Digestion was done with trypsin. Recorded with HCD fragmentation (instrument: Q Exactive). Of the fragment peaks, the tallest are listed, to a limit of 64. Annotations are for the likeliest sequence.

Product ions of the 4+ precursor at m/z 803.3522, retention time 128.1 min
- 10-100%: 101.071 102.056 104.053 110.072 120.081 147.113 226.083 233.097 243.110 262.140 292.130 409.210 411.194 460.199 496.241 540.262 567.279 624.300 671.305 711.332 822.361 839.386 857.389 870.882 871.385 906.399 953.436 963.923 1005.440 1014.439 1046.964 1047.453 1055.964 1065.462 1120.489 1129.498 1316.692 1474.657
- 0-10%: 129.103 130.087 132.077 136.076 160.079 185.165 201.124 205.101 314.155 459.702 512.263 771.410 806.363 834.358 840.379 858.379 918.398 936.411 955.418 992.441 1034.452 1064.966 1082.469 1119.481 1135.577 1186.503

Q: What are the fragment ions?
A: {"101.071": "imm(Q)", "102.056": "imm(E)", "104.053": "imm(M)", "110.072": "imm(H)", "120.081": "imm(F)", "129.103": "y1-H2O", "130.087": "y1-NH3", "147.113": "y1", "201.124": "int(TV)", "205.101": "a2", "233.097": "b2", "243.110": "int(NQ)", "262.140": "y2", "314.155": "b3-H2O", "409.210": "y3", "411.194": "y8-H2O++", "496.241": "y4", "512.263": "a5", "540.262": "b5", "567.279": "y5", "624.300": "y6", "671.305": "b6", "711.332": "y7", "806.363": "b13++", "822.361": "y8-NH3", "839.386": "y8", "857.389": "b7", "870.882": "b14++", "871.385": "b14++ isotope", "906.399": "b15++", "936.411": "y9-NH3", "953.436": "y9", "955.418": "b16-NH3++", "963.923": "b16++", "1005.440": "b17-H2O++", "1014.439": "b17++", "1055.964": "b18-H2O++", "1064.966": "b18++", "1065.462": "y10-NH3", "1082.469": "y10", "1119.481": "b9", "1120.489": "b19-H2O++", "1129.498": "b19++", "1186.503": "b20++", "1474.657": "b12"}

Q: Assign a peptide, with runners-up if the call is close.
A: {"MTVAHMWFDNQIHEADTTENQSGASFDK": "99%"}

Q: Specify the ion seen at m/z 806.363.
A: For m/z 806.363, the assignment is b13++: the first 13 residues (MTVAHMWFDNQIH), charge 2+.

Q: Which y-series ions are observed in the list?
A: y1, y2, y3, y4, y5, y6, y7, y8, y9 and y10.